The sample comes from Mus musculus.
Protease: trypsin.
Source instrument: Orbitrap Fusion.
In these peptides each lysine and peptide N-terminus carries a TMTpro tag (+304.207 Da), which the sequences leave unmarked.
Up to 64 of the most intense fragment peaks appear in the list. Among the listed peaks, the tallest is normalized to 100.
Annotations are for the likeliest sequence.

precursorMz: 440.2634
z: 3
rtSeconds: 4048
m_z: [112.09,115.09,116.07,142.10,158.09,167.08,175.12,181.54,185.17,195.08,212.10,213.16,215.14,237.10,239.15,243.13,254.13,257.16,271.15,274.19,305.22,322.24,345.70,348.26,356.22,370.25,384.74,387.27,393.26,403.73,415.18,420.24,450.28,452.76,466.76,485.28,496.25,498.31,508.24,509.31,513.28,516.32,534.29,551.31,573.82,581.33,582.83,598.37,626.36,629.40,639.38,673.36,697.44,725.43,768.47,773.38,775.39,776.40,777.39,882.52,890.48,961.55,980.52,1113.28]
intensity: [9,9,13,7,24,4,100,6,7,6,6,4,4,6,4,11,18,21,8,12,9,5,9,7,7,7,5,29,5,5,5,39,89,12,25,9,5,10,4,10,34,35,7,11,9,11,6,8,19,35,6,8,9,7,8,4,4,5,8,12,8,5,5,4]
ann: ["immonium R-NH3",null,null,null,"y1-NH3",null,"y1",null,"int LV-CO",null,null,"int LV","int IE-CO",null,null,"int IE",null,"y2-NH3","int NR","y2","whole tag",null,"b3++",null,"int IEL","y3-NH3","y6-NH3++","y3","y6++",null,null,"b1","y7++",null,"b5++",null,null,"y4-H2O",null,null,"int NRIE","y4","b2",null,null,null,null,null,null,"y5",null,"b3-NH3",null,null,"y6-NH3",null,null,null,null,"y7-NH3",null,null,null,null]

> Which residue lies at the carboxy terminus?
Arginine, written R.

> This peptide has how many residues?
Number of residues: 8.

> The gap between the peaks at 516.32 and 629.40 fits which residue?
A residue mass of 113.08, that of leucine or isoleucine (L/I), matches the observed gap of 113.08.

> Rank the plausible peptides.
- DNRIELVR | 99%

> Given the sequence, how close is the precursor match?
The calculated value is m/z 440.2636, and the resulting error is -0.4 ppm.

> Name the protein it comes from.
Cell adhesion molecule 2 (Cadm2, Q8BLQ9), residues 74 to 81.